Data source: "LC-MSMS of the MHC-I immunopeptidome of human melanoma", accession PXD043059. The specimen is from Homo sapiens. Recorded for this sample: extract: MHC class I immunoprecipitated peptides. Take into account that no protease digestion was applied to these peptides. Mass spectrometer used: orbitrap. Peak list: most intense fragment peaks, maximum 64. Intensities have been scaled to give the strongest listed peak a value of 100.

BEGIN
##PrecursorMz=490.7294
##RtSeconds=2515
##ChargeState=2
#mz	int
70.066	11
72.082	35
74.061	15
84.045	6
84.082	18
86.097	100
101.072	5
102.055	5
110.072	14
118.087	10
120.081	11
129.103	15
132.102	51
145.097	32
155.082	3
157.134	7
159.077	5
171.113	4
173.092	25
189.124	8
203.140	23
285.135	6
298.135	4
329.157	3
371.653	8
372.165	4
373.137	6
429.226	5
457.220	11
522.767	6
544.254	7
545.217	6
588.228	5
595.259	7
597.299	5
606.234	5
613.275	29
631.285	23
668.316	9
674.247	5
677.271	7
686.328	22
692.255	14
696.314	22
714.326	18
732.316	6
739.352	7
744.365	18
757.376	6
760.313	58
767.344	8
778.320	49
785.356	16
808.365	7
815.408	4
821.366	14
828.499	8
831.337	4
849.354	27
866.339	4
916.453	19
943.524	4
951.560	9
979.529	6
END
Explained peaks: 132.102 y1 +L | 203.140 y2 +A | 808.365 y7 | 173.092 b2 +TA | 457.220 b4 +FH | 544.254 b5 +S | 631.285 b6 +S | 778.320 b7 +M[Oxidation] | 849.354 b8 +A | 597.299 y6-CH4SO | 744.365 y7-CH4SO | 815.408 y8-CH4SO | 155.082 b2-H2O | 613.275 b6-H2O | 714.326 b7-CH4SO | 760.313 b7-H2O | 785.356 b8-CH4SO | 74.061 a1 | 145.097 a2 | 429.226 a4 | 821.366 a8 | 285.135 int FH | 372.165 int FHS | 86.097 Imm-L/I | 110.072 Imm-H | 120.081 Imm-F
Proposed sequence: TAFHSSM[Oxidation]AL
Match confidence: 0.99
Mods: oxidation on M7
Molecular formula: C42H65N11O14S
Calculated mass: 979.4433 Da
Matched intensity: 63%
Bonds covered: 6 of 8
Protein match: Transcriptional enhancer factor TEF-3 (TEAD4, Q15561)
Neutral mass: 979.444 Da
Order not shown by the fragments: T1-A2, F3-H4